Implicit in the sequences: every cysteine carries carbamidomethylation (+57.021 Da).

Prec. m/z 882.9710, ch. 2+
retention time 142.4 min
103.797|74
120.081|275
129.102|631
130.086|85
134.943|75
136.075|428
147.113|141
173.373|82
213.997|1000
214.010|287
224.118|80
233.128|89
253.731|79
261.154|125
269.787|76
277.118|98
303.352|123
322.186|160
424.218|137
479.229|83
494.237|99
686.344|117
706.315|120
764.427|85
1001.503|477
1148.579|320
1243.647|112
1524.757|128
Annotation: Imm-F (120.081) | y1-H2O (129.102) | y1-NH3 (130.086) | Imm-Y (136.075) | y1 (147.113) | y2 (261.154) | y3 (424.218) | internal PFAY (479.229) | y5 (686.344) | b6 (764.427) | y8 (1001.503) | y9 (1148.579)
Peptide matches:
1. KLFEVFPFAYVYNK (prob. 0.90)
Modified residues: none
Calculated mass: 1763.9287 Da
Precursor mass error: -0.7 ppm
Source protein: Fructose-1,6-bisphosphatase class 1 (fbp, B9L5J9)
Residues: 224-237
Measured neutral mass: 1763.927 Da
Order taken from the database: K1-V5, P7-A9, Y10-V11

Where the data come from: Organism of origin: Nautilia sp. PV-1. Digestion of the proteins employed trypsin. Tandem mass spectra were obtained on Q Exactive HF.